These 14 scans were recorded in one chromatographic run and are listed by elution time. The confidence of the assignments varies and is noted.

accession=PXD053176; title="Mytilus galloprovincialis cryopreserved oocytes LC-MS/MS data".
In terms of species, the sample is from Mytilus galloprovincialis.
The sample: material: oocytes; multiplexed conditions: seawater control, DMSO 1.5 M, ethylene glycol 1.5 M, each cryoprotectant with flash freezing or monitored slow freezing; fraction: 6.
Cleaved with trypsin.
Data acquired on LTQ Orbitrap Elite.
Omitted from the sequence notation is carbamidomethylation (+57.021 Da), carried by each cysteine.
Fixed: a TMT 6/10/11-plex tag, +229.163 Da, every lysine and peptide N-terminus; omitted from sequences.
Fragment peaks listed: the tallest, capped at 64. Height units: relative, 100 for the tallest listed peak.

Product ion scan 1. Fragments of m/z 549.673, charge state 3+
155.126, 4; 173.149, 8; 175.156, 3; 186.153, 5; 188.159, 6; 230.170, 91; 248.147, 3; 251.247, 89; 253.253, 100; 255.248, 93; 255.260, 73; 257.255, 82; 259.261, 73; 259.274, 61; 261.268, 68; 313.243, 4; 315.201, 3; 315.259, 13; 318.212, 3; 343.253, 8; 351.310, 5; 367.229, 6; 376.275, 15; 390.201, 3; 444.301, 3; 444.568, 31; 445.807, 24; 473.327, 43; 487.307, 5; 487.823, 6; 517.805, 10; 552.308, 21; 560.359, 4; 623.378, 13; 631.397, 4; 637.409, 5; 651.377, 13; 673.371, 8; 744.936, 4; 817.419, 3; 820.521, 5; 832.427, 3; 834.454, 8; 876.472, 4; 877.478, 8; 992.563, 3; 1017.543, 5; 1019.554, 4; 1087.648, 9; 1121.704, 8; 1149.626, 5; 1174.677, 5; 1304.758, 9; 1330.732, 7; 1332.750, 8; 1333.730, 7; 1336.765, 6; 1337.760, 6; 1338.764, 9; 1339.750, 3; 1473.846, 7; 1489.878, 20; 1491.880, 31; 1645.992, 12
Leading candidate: ITNDSGKPK [probable]
Calculated monoisotopic mass: 1645.9972 Da
Organism: Mytilus galloprovincialis
Neutral mass: 1645.997 Da
Fragment ions: 230.170 [tag ion], 473.327 [y2], 376.275 [y1], 315.259 [a1], 1304.758 [y8], 673.371 [b4], 343.253 [b1], 487.823 [y5(2+)], 1174.677 [b7], 817.419 [b6], 444.301 [b2]

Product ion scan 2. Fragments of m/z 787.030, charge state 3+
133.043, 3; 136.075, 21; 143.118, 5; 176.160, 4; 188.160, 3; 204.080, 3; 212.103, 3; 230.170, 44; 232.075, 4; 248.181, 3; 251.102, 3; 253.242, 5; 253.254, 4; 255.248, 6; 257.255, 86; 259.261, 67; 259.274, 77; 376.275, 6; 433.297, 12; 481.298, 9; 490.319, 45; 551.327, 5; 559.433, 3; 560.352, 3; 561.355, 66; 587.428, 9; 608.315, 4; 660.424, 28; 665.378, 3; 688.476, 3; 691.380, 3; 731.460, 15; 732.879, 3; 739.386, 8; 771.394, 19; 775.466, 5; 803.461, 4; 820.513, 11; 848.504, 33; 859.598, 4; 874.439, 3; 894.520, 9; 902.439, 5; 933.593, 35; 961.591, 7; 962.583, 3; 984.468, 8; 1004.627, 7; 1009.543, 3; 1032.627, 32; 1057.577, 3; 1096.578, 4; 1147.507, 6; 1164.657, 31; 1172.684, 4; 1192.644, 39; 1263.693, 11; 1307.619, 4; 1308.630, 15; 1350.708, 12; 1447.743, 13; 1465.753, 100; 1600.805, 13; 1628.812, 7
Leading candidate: GNQQGGMMGGPMGGMGGPPQQR [possible]
Neutral mass: 2358.068 Da
Fragment ions: 230.170 [tag ion], 771.394 [b6], 984.468 [y10], 739.386 [y7], 1147.507 [b10], 902.439 [b7], 608.315 [y5-NH3], 874.439 [a7]

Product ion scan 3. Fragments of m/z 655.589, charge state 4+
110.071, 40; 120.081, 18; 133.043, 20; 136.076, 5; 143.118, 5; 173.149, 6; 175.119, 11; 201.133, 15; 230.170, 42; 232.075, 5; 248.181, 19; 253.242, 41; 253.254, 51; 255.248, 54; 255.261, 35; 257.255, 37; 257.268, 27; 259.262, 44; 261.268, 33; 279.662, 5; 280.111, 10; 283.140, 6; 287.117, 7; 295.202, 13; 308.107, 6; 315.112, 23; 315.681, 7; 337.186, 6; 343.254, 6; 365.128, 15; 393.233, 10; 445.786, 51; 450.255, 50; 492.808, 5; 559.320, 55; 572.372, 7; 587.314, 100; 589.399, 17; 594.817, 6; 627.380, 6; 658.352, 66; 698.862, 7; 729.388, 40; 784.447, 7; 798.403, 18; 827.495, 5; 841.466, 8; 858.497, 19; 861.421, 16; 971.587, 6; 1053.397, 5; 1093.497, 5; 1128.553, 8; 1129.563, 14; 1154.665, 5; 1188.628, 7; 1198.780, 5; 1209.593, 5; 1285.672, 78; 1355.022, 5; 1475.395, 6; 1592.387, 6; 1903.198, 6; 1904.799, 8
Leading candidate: YGHAACFGLQPGCIGPDGKR [confident]
Calculated monoisotopic mass: 2618.3252 Da
Organism: Mytilus galloprovincialis
Neutral mass: 2618.327 Da
Fragment ions: 587.314 [b3], 1285.672 [y10], 658.352 [b4], 559.320 [a3], 450.255 [b2], 230.170 [tag ion], 110.071 [H immonium], 729.388 [b5], 315.112 [int(PGC)], 133.043 [C(cam) immonium], 858.497 [y6], 120.081 [F immonium], 589.399 [y3], 365.128 [int(CFG)], 295.202 [y3(2+)], 175.119 [y1], 393.233 [b1], 280.111 [int(CF-CO)], 841.466 [y6-NH3], 572.372 [y3-NH3], 1188.628 [y9], 698.862 [y11-NH3(2+)], 784.447 [y5-NH3], 594.817 [y9(2+)], 971.587 [y7], 283.140 [int(QPG)], 308.107 [int(CF)], 1093.497 [b8], 232.075 [int(AC)], 136.076 [Y immonium]

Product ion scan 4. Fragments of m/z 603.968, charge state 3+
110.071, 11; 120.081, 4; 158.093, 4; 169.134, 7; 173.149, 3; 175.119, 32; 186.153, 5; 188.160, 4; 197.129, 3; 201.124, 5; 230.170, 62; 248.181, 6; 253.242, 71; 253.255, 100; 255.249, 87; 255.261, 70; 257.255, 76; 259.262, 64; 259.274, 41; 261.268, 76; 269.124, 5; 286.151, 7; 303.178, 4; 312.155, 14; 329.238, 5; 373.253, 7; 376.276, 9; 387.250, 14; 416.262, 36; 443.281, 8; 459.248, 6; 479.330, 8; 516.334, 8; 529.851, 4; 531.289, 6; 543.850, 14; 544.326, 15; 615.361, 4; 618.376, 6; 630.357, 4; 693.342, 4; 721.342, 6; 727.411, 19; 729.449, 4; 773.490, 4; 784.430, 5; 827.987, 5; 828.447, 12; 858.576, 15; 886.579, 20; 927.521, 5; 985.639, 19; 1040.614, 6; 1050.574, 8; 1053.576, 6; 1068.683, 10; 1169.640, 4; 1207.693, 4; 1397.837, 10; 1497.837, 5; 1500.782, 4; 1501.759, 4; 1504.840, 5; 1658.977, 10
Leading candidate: VNTVGCGTAFDFHR [probable]
Calculated monoisotopic mass: 1808.8831 Da
Organism: Mytilus galloprovincialis
Neutral mass: 1808.882 Da
Fragment ions: 230.170 [tag ion], 175.119 [y1], 544.326 [b3], 110.071 [H immonium], 443.281 [b2], 516.334 [a3], 459.248 [y3], 721.342 [y5], 329.238 [b1], 158.093 [y1-NH3], 120.081 [F immonium]

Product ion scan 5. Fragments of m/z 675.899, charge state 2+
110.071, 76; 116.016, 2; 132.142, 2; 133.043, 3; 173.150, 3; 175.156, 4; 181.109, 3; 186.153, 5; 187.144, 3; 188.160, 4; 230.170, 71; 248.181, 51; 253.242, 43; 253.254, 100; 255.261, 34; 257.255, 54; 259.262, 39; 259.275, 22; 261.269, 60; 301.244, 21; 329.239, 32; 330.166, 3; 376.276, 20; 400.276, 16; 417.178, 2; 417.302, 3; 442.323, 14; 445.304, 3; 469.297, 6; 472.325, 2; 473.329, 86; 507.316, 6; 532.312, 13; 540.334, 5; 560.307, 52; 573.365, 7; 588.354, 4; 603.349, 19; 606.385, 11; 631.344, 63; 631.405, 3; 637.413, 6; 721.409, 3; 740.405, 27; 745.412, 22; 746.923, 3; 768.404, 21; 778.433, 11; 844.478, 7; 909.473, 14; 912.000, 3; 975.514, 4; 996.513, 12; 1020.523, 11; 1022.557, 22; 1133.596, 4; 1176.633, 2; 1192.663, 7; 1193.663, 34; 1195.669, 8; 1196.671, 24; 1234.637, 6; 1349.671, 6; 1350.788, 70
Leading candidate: VLMGDVMK [probable]
Calculated monoisotopic mass: 1349.7817 Da
Organism: Mytilus galloprovincialis
Neutral mass: 1349.783 Da
Fragment ions: 230.170 [tag ion], 1350.788 [precursor], 329.239 [b1], 745.412 [b5], 1022.557 [y7], 301.244 [a1], 376.276 [y1], 442.323 [b2], 909.473 [y6], 606.385 [y3], 778.433 [y5], 844.478 [b6], 573.365 [b3], 507.316 [y2], 975.514 [b7], 721.409 [y4]

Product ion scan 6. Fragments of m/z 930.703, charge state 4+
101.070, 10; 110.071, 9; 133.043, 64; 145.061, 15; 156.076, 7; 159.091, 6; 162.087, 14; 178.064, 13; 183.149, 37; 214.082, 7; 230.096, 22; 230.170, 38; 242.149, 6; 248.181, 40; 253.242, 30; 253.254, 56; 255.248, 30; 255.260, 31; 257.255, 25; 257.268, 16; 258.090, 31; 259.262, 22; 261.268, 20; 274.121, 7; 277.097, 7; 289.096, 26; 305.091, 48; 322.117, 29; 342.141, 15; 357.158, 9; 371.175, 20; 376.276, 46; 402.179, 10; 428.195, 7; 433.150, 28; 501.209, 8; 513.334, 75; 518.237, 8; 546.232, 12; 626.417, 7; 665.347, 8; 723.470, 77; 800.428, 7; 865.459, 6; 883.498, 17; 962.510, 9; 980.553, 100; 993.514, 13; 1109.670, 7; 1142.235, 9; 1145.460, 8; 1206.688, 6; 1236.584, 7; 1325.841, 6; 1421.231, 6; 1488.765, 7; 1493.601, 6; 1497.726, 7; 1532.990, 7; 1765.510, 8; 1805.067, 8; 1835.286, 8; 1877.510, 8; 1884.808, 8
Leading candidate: SGCQICPIGSYQSLQWQDECIPCPLHK [probable]
Calculated monoisotopic mass: 3718.7770 Da
Organism: Mytilus galloprovincialis
Neutral mass: 3718.783 Da
Fragment ions: 980.553 [y6], 723.470 [y4], 513.334 [y2], 133.043 [C(cam) immonium], 376.276 [y1], 230.170 [tag ion], 371.175 [int(ICP)], 883.498 [y5], 402.179 [int(CQI)], 101.070 [Q immonium], 110.071 [H immonium], 1497.726 [y10], 428.195 [int(CPIG)], 626.417 [y3], 159.091 [W immonium]

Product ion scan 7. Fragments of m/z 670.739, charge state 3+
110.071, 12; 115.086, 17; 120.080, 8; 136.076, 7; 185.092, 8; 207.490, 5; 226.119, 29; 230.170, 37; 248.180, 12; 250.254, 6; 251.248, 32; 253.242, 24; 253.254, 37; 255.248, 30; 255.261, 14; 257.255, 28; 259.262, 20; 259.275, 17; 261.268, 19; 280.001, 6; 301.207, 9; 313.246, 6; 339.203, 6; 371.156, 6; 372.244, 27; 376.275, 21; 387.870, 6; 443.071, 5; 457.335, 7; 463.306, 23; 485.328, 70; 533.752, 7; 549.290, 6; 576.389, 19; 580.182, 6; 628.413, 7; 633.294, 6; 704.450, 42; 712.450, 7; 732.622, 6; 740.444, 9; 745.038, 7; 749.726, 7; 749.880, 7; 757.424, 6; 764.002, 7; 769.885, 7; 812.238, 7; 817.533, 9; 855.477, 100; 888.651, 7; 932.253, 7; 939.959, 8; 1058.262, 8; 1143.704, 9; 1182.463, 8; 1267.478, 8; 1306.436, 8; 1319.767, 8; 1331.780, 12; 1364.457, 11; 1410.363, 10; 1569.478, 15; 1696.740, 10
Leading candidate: AALPSADPQLLGAISK [confident]
Calculated monoisotopic mass: 2009.1927 Da
Neutral mass: 2009.195 Da
Fragment ions: 855.477 [b7], 485.328 [b3], 704.450 [y5], 230.170 [tag ion], 372.244 [b2], 463.306 [y2], 376.275 [y1], 576.389 [y3], 301.207 [b1], 740.444 [b6], 817.533 [y6], 712.450 [a6], 457.335 [a3], 339.203 [int(PQL)], 371.156 [int(PSAD)]

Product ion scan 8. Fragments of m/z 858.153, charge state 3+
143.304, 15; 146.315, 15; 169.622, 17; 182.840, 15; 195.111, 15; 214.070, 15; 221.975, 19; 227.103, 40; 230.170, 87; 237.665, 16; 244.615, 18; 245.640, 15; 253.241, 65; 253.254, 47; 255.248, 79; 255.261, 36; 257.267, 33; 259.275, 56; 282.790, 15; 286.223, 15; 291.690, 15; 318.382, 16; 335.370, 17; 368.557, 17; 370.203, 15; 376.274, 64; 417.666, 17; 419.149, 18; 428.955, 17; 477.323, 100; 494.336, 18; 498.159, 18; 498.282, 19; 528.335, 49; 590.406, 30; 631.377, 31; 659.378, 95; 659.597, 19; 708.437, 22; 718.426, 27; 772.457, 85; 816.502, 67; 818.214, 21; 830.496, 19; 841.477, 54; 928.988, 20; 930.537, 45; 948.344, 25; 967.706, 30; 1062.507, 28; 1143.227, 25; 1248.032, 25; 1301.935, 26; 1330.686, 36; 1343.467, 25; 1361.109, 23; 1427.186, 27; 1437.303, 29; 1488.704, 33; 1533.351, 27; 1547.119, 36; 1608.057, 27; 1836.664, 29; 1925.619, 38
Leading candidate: LGQMLSIQDNSLINPEITK [probable]
Calculated monoisotopic mass: 2571.4348 Da
Organism: Mytilus galloprovincialis
Neutral mass: 2571.437 Da
Fragment ions: 477.323 [y2], 659.378 [b4], 230.170 [tag ion], 772.457 [b5], 816.502 [y5], 376.274 [y1], 841.477 [b6-H2O], 528.335 [b3], 930.537 [y6], 631.377 [a4], 590.406 [y3]

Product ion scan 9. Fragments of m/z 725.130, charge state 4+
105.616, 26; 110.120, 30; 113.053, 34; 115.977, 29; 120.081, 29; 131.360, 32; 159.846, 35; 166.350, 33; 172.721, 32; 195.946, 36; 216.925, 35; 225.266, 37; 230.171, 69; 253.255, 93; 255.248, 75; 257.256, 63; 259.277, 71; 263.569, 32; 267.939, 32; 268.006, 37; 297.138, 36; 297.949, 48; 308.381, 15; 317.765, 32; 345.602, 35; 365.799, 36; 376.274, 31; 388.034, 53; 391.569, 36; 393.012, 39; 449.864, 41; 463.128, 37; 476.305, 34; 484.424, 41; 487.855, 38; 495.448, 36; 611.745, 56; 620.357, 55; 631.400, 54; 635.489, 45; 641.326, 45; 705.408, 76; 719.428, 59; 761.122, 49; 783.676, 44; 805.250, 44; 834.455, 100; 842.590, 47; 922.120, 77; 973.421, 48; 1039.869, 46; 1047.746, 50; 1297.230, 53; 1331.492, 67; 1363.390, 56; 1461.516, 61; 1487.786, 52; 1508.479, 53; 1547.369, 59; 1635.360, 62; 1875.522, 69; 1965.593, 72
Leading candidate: FVSGVDPANLDMCYPAIIQSGGK [probable]
Calculated monoisotopic mass: 2896.4869 Da
Organism: Mytilus galloprovincialis
Neutral mass: 2896.491 Da
Fragment ions: 834.455 [b6], 705.408 [y5], 230.171 [tag ion], 719.428 [b5], 620.357 [b4], 476.305 [b2], 376.274 [y1], 120.081 [F immonium]

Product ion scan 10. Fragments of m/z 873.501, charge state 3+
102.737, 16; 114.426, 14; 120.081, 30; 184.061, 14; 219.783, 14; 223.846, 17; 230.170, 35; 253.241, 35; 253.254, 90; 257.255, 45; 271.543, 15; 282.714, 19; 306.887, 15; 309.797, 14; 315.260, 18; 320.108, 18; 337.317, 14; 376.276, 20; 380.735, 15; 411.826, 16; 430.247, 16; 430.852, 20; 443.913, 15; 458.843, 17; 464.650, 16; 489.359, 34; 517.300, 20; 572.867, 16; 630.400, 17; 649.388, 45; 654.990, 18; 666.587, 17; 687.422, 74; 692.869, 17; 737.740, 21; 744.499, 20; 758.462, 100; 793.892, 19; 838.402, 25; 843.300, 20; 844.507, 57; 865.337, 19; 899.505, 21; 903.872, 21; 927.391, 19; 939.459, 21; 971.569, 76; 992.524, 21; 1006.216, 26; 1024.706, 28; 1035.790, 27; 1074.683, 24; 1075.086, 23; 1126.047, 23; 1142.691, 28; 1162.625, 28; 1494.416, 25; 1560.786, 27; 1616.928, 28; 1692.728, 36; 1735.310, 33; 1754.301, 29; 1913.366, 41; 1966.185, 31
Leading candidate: ILSSGANVILTTGGIDDLCLK [probable]
Calculated monoisotopic mass: 2617.4766 Da
Organism: Mytilus galloprovincialis
Neutral mass: 2617.481 Da
Fragment ions: 758.462 [b6], 971.569 [b8], 687.422 [b5], 649.388 [y3], 230.170 [tag ion], 489.359 [y2], 1162.625 [y8], 992.524 [y6], 376.276 [y1], 315.260 [a1], 630.400 [b4], 430.247 [y5-H2O(2+)]

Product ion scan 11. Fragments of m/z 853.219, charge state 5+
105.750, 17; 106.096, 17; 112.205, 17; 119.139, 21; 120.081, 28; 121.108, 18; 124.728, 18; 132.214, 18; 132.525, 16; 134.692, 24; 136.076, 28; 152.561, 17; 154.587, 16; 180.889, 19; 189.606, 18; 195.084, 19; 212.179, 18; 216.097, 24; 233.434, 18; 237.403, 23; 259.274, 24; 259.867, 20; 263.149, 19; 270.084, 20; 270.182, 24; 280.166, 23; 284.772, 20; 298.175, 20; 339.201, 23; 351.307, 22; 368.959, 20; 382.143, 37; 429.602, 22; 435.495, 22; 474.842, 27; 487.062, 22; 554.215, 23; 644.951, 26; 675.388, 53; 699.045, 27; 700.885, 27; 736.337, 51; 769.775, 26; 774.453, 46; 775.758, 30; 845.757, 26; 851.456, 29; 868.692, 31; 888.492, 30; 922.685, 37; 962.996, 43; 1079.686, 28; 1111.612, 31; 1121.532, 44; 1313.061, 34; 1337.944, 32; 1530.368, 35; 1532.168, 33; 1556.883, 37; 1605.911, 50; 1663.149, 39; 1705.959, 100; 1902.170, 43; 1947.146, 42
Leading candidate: LSGSTVNSPSLIISQADFADEGNYICTATNAVGMGTSQR [possible]
Neutral mass: 4261.059 Da
Fragment ions: 675.388 [b5], 736.337 [y7], 774.453 [b6], 1121.532 [y11], 888.492 [b7], 120.081 [F immonium], 136.076 [Y immonium]

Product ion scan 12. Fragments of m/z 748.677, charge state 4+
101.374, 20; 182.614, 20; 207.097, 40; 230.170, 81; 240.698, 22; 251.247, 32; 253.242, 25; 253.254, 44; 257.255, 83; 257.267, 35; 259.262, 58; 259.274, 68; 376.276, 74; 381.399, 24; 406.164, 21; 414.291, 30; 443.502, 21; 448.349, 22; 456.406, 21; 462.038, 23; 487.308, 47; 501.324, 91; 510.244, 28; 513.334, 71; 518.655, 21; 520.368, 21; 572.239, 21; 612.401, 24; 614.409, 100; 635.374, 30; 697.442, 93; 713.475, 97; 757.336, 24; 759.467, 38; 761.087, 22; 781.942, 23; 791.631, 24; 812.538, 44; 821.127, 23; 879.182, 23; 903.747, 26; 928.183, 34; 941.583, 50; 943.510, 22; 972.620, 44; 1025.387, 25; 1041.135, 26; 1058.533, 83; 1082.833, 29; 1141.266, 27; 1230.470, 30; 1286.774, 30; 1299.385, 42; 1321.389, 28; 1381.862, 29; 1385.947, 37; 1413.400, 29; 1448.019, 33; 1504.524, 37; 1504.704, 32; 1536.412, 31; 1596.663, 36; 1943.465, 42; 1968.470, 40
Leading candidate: AISIVVEMSELEKNINQMQK [probable]
Calculated monoisotopic mass: 2990.6753 Da
Organism: Mytilus galloprovincialis
Neutral mass: 2990.679 Da
Fragment ions: 614.409 [b4], 713.475 [b5], 501.324 [b3], 230.170 [tag ion], 376.276 [y1], 941.583 [b7], 487.308 [y2-NH3], 812.538 [b6], 414.291 [b2], 635.374 [y3]

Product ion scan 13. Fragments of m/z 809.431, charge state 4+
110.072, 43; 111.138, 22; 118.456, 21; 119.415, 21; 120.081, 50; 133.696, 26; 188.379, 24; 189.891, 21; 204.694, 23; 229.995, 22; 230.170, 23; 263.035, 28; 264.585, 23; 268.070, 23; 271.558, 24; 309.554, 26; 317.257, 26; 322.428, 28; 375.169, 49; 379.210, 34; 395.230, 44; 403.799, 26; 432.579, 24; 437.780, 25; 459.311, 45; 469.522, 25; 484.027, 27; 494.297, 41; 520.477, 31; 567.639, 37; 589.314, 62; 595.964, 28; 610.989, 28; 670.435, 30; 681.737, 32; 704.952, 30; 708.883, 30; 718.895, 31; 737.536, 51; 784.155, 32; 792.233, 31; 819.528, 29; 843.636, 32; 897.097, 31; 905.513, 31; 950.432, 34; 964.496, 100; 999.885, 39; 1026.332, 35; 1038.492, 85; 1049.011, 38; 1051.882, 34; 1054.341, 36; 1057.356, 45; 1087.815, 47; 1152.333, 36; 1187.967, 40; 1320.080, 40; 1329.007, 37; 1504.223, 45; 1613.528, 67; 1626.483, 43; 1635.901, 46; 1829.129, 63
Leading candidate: SSQGFLDIQGQPPTVVVTLPNYAVDFGR [possible]
Neutral mass: 3233.695 Da
Fragment ions: 964.496 [b7], 1038.492 [y9], 589.314 [b4], 120.081 [F immonium], 379.210 [y3], 230.170 [tag ion]

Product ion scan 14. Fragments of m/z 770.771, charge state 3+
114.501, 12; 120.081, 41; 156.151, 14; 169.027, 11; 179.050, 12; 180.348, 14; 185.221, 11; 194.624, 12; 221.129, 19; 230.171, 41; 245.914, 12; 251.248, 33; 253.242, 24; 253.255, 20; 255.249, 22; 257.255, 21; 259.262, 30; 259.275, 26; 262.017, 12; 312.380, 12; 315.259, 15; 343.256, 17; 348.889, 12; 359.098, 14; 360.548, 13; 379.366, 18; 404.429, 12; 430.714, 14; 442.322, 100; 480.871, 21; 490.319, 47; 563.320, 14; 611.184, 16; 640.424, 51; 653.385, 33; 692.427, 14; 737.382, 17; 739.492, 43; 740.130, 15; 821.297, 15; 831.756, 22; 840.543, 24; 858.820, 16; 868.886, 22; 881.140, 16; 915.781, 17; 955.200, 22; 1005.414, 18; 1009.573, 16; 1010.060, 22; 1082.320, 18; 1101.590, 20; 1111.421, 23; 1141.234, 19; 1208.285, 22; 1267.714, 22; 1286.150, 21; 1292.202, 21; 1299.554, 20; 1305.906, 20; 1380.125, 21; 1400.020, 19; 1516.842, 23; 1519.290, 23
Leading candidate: LVPTVTFEDVVDLYNK [probable]
Calculated monoisotopic mass: 2309.2924 Da
Neutral mass: 2309.291 Da
Fragment ions: 442.322 [b2], 640.424 [b4], 490.319 [y2], 739.492 [b5], 230.171 [tag ion], 120.081 [F immonium], 653.385 [y3], 840.543 [b6], 343.256 [b1], 315.259 [a1]